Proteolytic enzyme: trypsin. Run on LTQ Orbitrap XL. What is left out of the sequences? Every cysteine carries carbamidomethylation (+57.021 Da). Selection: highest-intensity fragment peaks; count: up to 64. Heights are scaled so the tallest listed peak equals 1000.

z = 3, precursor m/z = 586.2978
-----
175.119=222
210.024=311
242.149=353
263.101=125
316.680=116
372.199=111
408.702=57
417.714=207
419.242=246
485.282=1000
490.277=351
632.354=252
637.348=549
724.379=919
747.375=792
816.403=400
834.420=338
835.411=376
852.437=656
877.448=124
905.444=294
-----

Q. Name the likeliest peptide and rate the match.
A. RGASIFDSAQSFAMIR
Certainty: secure

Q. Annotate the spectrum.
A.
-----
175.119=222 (y1)
210.024=311 (unassigned)
242.149=353 (unassigned)
263.101=125 (int(FD))
316.680=116 (b6++)
372.199=111 (b4)
408.702=57 (b8-H2O++)
417.714=207 (b8++)
419.242=246 (y3)
485.282=1000 (b5)
490.277=351 (y4)
632.354=252 (b6)
637.348=549 (y5)
724.379=919 (y6)
747.375=792 (b7)
816.403=400 (b8-H2O)
834.420=338 (b8)
835.411=376 (y7-NH3)
852.437=656 (y7)
877.448=124 (a9)
905.444=294 (b9)
-----

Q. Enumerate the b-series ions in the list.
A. b4, b5, b6, b7, b8 and b9.

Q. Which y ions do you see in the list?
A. y1, y3, y4, y5, y6 and y7.

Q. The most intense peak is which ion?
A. m/z 485.282 is assigned as b5, that is, the first 5 residues (RGASI), charge 1+.

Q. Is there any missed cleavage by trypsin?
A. 1 (after R1).